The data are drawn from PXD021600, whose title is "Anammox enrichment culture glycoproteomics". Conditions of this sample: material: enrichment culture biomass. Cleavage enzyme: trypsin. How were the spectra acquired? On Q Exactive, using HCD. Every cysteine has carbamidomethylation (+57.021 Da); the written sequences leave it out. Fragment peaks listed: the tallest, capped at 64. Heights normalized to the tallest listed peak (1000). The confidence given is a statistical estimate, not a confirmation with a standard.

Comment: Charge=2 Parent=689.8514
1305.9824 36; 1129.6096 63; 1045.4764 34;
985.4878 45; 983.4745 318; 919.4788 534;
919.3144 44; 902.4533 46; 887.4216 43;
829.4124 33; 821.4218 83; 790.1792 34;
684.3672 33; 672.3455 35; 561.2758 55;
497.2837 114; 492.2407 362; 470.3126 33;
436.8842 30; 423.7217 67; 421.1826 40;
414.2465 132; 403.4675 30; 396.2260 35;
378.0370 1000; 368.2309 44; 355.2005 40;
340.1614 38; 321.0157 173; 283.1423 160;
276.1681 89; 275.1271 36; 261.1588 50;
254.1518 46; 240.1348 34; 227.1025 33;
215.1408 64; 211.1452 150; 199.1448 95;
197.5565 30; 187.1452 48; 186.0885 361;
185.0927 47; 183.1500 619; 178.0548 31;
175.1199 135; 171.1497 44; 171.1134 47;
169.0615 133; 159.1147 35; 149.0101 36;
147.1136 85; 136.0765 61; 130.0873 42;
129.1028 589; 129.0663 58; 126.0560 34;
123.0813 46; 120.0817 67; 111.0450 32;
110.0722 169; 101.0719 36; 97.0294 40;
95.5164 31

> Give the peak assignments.
175.1199 y1+; 497.2837 y4+; 829.4124 y7+; 983.4745 y9+; 492.2407 y9++; 186.0885 b2+; 283.1423 b3+; 396.2260 b4+; 919.4788 y9-CH4SO+; 1129.6096 y11-CH4SO+; 169.0615 b2-NH3+; 368.2309 a4+; 340.1614 int(PGGQ); 101.0719 Q immonium

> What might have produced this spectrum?
GQPIPGGQM(ox)PPQR - 0.98

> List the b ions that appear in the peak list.
b2, b3 and b4.

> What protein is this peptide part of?
Asl1-like glycosyl hydrolase catalytic domain-containing protein (KsCSTR_38890, Q1PUP1, Kuenenia stuttgartiensis), residues 612 to 624 (other genes whose proteins hold it: 1).

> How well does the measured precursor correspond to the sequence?
The m/z should be 689.8484 in theory, so the error is +4.3 ppm.